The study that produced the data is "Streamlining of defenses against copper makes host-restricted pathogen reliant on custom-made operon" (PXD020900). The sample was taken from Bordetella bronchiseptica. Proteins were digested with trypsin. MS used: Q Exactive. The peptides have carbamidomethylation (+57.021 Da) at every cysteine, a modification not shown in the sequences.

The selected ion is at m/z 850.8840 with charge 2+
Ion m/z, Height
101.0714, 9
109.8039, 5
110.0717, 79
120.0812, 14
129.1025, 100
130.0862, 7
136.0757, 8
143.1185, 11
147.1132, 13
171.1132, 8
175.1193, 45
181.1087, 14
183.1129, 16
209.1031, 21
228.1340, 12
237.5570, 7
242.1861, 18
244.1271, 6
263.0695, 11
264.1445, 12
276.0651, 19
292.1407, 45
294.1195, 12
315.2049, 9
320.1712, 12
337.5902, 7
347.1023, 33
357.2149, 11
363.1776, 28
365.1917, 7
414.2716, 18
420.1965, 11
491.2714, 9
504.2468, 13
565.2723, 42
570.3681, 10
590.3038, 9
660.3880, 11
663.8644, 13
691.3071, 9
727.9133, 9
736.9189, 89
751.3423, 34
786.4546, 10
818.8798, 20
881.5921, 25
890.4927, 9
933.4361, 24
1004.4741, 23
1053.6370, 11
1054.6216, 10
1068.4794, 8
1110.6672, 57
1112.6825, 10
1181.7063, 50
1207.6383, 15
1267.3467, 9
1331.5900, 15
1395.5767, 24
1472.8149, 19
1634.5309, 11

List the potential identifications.
LKDM(+15.99)EAM(+15.99)VADGGFER (firm)

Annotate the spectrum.
imm(F) 120.08, y1 175.12, b2 242.19, b3 357.21, b4 504.25, y5 565.27, y7 751.34, y10-CH4SO 1004.47, y10 1068.48
Apparently also in the isolation window: GAVPGHAGGDVIVRPAVK (2+, m/z 850.48): y1 147.11, b3 228.13, y4 414.27, b7 590.30, y8 881.59, y10 1053.64, y11 1110.67, y12 1181.71